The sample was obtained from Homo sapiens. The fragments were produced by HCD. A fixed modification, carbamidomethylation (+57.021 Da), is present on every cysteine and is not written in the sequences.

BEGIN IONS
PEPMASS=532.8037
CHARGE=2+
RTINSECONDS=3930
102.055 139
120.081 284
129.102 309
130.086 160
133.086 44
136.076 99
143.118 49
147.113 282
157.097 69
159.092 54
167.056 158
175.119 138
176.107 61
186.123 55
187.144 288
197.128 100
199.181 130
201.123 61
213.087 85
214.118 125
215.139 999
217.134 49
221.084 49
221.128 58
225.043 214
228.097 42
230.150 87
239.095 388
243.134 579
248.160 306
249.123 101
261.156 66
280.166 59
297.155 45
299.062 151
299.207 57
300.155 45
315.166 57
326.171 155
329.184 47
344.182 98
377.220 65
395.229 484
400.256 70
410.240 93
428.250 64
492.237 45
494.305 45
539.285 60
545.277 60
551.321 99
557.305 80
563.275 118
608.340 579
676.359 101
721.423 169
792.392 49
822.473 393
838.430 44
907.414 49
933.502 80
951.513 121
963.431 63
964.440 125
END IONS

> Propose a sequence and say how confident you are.
IETLGGVFTK, 99%

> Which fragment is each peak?
215.139,a2
608.340,y6
243.134,b2
395.229,y3
822.473,y8
129.102,y1-H2O
248.160,y2
120.081,imm F
147.113,y1
721.423,y7
130.086,y1-NH3
326.171,b3-H2O
102.055,imm E
214.118,internal-GGV
951.513,y9
249.123,internal-FT
551.321,y5
344.182,b3
230.150,y2-H2O
933.502,y9-H2O
377.220,y3-H2O
221.128,internal-FT-CO
329.184,internal-TLGG
Probably co-isolated: VGDDIAWMR, charge 2, m/z 531.76; its peaks: b2 157.097, y1 175.119, y3 492.237, y4 563.275, y5 676.359, y8 963.431